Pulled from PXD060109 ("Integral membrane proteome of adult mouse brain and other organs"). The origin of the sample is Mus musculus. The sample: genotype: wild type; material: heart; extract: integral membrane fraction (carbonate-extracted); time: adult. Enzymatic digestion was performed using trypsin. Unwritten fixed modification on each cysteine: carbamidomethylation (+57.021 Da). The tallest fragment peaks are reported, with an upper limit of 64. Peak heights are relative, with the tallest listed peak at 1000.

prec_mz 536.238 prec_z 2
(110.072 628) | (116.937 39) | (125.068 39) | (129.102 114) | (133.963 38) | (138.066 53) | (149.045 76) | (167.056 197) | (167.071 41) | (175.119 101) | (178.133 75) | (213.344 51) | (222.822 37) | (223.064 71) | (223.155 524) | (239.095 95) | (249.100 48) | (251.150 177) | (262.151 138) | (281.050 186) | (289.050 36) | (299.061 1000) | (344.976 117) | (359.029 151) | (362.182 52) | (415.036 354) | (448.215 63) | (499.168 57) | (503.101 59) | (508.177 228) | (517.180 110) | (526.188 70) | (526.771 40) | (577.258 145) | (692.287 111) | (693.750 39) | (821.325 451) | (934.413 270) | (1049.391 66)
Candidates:
1. HIEDEGESR, probability 99%
Formula: C42H66N14O19; Intensity explained: 43%; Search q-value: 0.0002; Protein match: Acetyl-CoA carboxylase 2 (Acacb, E9Q4Z2); Residues: 1872-1880; Measured neutral mass: 1070.461 Da; Residues whose order the peaks leave open: G6-E7
Labelled peaks: 110.072 (immonium H), 175.119 (y1), 223.155 (a2), 251.150 (b2), 262.151 (y2), 362.182 (b3-H2O), 448.215 (y4), 577.258 (y5), 692.287 (y6), 821.325 (y7), 934.413 (y8)